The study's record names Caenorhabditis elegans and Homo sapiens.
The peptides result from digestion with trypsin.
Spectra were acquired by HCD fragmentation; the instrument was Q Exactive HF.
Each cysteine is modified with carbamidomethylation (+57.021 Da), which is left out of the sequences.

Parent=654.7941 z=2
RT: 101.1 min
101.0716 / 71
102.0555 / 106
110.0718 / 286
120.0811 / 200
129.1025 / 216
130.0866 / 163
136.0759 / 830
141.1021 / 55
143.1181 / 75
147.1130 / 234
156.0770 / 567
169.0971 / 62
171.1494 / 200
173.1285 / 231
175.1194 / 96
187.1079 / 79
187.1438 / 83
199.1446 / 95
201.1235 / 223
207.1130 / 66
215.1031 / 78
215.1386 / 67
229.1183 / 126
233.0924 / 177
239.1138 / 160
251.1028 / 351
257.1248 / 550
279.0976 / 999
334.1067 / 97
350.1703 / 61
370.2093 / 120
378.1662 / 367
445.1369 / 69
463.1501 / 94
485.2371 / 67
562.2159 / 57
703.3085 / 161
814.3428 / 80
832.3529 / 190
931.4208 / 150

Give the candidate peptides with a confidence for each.
YDVVESMDITH - firm, 99%

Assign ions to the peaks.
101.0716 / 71 none
102.0555 / 106 immonium E
110.0718 / 286 immonium H
120.0811 / 200 none
129.1025 / 216 none
130.0866 / 163 none
136.0759 / 830 immonium Y
141.1021 / 55 none
143.1181 / 75 none
147.1130 / 234 none
156.0770 / 567 y1
169.0971 / 62 none
171.1494 / 200 int. VV-CO
173.1285 / 231 none
175.1194 / 96 none
187.1079 / 79 int. DV-CO
187.1438 / 83 int. IT-CO
199.1446 / 95 int. VV
201.1235 / 223 int. VE-CO
207.1130 / 66 none
215.1031 / 78 int. DV
215.1386 / 67 int. IT
229.1183 / 126 int. VE
233.0924 / 177 none
239.1138 / 160 y2-H2O
251.1028 / 351 a2
257.1248 / 550 y2
279.0976 / 999 b2
334.1067 / 97 int. SMD
350.1703 / 61 a3
370.2093 / 120 y3
378.1662 / 367 b3
445.1369 / 69 none
463.1501 / 94 int. ESMD
485.2371 / 67 y4
562.2159 / 57 none
703.3085 / 161 y6
814.3428 / 80 y7-H2O
832.3529 / 190 y7
931.4208 / 150 y8

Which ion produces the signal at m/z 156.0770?
Ion: y1. m/z: 156.0770. Corresponds to the last residue (H), charge 1+.